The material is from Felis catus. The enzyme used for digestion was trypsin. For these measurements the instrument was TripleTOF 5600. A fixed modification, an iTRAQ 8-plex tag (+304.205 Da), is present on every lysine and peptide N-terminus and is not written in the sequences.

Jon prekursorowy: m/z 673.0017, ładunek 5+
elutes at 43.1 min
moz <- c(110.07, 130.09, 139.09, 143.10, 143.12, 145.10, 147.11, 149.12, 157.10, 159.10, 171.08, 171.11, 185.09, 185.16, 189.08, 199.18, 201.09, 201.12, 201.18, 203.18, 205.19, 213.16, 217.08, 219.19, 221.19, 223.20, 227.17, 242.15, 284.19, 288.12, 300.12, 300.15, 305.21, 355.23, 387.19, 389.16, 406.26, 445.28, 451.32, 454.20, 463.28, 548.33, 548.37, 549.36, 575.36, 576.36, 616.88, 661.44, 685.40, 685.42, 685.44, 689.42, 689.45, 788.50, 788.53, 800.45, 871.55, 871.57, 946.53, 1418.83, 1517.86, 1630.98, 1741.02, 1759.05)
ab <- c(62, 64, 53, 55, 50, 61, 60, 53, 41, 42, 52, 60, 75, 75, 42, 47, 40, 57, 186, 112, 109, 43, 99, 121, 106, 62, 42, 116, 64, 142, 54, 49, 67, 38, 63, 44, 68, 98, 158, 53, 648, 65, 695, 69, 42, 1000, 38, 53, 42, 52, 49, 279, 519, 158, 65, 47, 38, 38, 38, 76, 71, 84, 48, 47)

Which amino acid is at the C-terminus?
Lysine, written K.

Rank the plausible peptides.
TGIIVTTSEAVLLQLVADKDHPK - very strong, 99%

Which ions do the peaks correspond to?
451.32	y1
548.37	y2
685.42	y3
800.45	y4
616.88	y5++
1418.83	y7
1517.86	y8
1630.98	y9
1759.05	y10
406.26	b1
463.28	b2
576.36	b3
689.45	b4
788.53	b5
1741.02	y10-H2O
445.28	b2-H2O
871.55	b6-H2O
143.12	GI-CO internal
171.11	GI internal
185.16	IV-CO internal
199.18	II-CO internal
201.09	EA internal
201.12	VT internal
213.16	IV internal
227.17	II internal
242.15	LQ internal
284.19	GII internal
288.12	SEA internal
300.15	EAV internal
355.23	LLQ internal
387.19	SEAV internal
389.16	TSEA internal
548.33	DK internal
110.07	immonium H

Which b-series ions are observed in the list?
b1, b2, b3, b4 and b5.

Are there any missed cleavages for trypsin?
Missed sites: 1, after K19.

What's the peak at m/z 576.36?
m/z 576.36 is b3: the first 3 residues (TGI), charge 1+.

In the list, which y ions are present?
y1, y2, y3, y4, y5, y7, y8, y9 and y10.